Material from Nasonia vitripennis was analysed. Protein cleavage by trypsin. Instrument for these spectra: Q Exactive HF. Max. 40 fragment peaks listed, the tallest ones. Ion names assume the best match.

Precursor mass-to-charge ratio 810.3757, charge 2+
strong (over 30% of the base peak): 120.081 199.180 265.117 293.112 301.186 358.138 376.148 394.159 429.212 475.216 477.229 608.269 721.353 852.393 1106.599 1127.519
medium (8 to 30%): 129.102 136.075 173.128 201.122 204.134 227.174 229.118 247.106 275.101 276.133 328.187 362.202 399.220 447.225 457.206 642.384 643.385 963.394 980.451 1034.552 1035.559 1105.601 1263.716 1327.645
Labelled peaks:
120.081: imm. F
129.102: y1-H2O
136.075: imm. Y
173.128: int. TV-CO
201.122: int. TV
265.117: a2
275.101: b2-H2O
276.133: int. FQ
293.112: b2
362.202: y3
376.148: b3-H2O
394.159: b3
475.216: b4-H2O
477.229: y4
608.269: y5
721.353: y6
852.393: y7
980.451: y8
1127.519: y9
1327.645: y11
Proposed sequence: EYTVFQMIMDTNK
ID confidence: almost certain, 99%
Chemical formula: C71H110N16O23S2; Monoisotopic mass: 1618.7371 Da; Error: -0.2 ppm; Matched intensity: 61%; Bond coverage: 9 of 12; Measured neutral mass: 1618.737 Da